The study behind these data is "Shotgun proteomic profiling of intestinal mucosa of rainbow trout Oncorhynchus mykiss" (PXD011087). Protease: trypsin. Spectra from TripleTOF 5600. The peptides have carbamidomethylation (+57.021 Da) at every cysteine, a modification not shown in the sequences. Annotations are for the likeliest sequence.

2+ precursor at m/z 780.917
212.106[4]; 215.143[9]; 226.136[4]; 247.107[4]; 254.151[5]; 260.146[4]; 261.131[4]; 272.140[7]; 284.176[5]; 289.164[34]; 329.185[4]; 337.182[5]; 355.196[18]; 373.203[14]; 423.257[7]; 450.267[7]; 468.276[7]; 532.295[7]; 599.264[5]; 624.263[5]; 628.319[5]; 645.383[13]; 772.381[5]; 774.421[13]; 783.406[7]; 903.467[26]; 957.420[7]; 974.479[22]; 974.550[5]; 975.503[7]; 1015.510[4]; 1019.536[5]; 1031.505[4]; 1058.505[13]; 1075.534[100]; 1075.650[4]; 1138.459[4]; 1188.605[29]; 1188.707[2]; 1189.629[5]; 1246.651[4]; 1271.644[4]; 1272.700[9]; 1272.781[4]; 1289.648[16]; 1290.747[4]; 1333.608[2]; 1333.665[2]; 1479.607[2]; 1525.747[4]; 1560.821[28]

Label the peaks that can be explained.
- y2 +NR, 289.164
- y6, 774.421
- y7 +E, 903.467
- y8 +A, 974.479
- y9 +T, 1075.534
- y10 +I, 1188.605
- y11 +T, 1289.648
- b4, 373.203
- y2-NH3, 272.140
- y9-NH3, 1058.505
- y11-H2O, 1271.644
- b3-H2O, 254.151
- b4-H2O, 355.196
- b5-H2O, 468.276
- b12-NH3²⁺, 628.319
- prec-NH3²⁺, 772.381

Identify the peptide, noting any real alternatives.
1. GTITITAEEIKDNR	very high, 99%